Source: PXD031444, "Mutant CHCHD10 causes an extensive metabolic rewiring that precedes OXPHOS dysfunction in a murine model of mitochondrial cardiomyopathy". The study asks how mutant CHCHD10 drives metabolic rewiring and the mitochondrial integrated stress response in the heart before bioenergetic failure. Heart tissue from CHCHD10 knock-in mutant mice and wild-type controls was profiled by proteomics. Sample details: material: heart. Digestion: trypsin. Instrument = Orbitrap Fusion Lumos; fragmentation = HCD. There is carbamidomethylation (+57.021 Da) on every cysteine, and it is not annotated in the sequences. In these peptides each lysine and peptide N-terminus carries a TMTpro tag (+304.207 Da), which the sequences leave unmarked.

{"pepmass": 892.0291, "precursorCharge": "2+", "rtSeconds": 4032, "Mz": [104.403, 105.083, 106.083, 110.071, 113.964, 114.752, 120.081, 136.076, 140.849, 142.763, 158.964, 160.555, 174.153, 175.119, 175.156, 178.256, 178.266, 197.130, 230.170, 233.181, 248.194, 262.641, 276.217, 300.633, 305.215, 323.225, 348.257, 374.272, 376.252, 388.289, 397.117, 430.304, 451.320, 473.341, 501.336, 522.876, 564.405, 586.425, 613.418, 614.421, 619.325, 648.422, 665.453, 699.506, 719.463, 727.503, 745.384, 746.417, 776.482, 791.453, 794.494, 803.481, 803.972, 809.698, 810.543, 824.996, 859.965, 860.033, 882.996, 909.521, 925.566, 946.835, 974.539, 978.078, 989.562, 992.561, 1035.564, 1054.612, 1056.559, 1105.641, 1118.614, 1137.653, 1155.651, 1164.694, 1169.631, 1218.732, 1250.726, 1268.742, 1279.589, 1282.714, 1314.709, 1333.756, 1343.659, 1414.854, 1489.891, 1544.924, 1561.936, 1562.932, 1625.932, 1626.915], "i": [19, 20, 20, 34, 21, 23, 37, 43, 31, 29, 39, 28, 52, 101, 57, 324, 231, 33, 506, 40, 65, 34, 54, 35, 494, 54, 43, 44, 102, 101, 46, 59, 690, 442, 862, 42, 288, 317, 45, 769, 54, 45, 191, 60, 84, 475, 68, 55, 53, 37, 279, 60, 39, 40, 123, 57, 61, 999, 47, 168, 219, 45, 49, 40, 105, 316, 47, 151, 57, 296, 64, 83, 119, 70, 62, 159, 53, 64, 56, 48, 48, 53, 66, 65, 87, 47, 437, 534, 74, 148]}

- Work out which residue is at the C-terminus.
  Lysine, i.e. K.

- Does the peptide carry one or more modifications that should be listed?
  Yes, the following: oxidation on M5.

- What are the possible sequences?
  PVILM[+15.9949]DETLK, probability 99%

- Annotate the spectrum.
  860.033: parent-64^2
501.336: b2
614.421: b3
451.320: y1
305.215: tag ion
727.503: b4
473.341: a2
586.425: a3
992.561: y6-64
1105.641: y7-64
564.405: y2
794.494: y4
925.566: b6-64
665.453: y3
909.521: y5
1218.732: y8-64
1054.612: b7-64
810.543: b5-64
989.562: b6
1118.614: b7
1268.742: b9-64
1169.631: y7
699.506: a4
1056.559: y6
776.482: y4-18
1282.714: y8
648.422: y3-17
374.272: a1